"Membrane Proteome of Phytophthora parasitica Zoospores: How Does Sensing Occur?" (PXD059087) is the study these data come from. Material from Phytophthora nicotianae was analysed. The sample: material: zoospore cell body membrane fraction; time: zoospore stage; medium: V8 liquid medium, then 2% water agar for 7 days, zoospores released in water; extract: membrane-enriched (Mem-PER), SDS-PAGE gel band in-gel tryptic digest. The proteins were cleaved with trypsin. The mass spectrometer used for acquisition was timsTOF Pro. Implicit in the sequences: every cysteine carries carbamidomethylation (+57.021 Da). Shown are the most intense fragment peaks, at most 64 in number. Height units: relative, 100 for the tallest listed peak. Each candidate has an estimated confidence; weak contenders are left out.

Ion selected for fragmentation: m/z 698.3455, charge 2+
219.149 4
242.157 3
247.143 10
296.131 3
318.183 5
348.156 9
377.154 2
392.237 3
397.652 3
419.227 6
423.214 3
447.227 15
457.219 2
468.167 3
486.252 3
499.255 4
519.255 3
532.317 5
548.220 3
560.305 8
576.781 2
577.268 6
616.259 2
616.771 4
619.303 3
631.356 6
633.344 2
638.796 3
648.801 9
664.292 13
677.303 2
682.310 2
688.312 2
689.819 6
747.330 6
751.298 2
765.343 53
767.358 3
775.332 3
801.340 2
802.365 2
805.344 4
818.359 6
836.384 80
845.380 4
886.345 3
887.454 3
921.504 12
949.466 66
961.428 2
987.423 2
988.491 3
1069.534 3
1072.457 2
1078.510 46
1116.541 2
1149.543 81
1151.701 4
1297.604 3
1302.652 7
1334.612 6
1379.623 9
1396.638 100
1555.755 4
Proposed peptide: VFAELATSWEDK
Confidence: almost certain
Formula: C64H94N14O21
Monoisotopic mass: 1394.6718 Da
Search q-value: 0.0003
Observed mass: 1394.676 Da
Assignments:
a2+	219.149
b2+	247.143
b3+	318.183
int. FAE	348.156
a4+	419.227
b4+	447.227
a5+	532.317
b5+	560.305
y4+	577.268
b6+	631.356
y11++	648.801
y5+	664.292
precursor-NH3++	689.819
y6-H2O+	747.330
y6+	765.343
y7-H2O+	818.359
y7+	836.384
y8+	949.466
y9+	1078.510
b10-H2O+	1116.541
y10+	1149.543